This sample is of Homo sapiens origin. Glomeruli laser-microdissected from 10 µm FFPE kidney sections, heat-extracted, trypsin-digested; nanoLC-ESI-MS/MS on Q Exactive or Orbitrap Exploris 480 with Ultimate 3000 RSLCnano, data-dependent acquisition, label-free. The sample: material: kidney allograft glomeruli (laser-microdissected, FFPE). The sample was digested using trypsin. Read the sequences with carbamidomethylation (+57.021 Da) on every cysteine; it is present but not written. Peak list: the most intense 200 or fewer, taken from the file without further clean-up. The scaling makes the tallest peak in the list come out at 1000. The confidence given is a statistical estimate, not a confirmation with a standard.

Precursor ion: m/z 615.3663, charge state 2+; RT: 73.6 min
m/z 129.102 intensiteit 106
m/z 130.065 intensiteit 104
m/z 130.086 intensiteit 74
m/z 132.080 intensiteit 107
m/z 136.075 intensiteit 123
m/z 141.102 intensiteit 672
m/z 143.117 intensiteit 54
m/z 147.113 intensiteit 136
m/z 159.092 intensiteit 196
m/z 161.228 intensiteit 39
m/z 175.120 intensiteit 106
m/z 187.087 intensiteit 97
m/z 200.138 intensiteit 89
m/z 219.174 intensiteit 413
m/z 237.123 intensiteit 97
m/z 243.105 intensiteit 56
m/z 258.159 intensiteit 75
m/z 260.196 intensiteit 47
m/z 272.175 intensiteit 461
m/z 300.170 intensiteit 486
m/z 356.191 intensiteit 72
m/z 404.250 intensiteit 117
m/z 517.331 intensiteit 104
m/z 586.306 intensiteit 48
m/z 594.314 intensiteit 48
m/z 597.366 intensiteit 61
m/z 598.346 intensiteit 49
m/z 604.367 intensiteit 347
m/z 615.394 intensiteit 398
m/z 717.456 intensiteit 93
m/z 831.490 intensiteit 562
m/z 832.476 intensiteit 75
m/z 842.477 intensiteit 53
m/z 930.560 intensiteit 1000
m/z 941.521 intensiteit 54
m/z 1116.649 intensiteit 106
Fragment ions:
147.11,y1 +K
260.20,y2 +I
404.25,y4 +SG
517.33,y5 +L
604.37,y6 +S
717.46,y7 +I
831.49,y8 +N
930.56,y9 +V
1116.65,y10 +W
300.17,b2 +IW
129.10,y1-H2O
130.09,y1-NH3
272.18,a2
159.09,immonium W
Matches:
1. IWVNISLSGIK 99%
PTMs: none
Calculated mass: 1228.7180 Da
Explained intensity: 57%
Cleavages seen: 9 of 10
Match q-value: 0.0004
Protein match: Disabled homolog 2 (DAB2, P98082)
Residues: 93-103
Neutral mass: 1228.718 Da
Order not shown by the fragments: S8-G9